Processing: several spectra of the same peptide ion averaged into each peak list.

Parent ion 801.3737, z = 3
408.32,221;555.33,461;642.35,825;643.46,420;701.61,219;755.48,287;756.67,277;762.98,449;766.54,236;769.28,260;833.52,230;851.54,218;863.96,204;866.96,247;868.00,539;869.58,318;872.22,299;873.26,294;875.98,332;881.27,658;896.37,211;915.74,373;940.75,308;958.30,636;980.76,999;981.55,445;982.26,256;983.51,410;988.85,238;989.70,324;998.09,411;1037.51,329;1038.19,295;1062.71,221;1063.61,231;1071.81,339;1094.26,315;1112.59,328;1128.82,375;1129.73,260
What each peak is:
mz,ion
408.32,y3
555.33,y4
642.35,y5
643.46,y5 isotope
755.48,y6
851.54,y7-H2O
863.96,y13-H2O 2+
869.58,y7
881.27,b14 2+
980.76,y15 2+
983.51,y8
998.09,b16 2+
1062.71,b17-H2O 2+
1071.81,b17 2+
1112.59,y9
1128.82,b18 2+
Rank 1: KNSLNTIEY(+79.97)FENNLSFFNK (confidence 45%); KNS(+79.97)LNTIEYFENNLSFFNK (confidence 40%); KNSLNT(+79.97)IEYFENNLSFFNK (confidence 15%)
Same sequence; the site is what is uncertain.
Protein match: Uncharacterized protein PF13_0277 (PF13_0277, Q8IDG7)

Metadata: This sample is of Plasmodium falciparum origin. The spectra were recorded with CID fragmentation. MS2 resolution: low (0.5 m/z tolerance).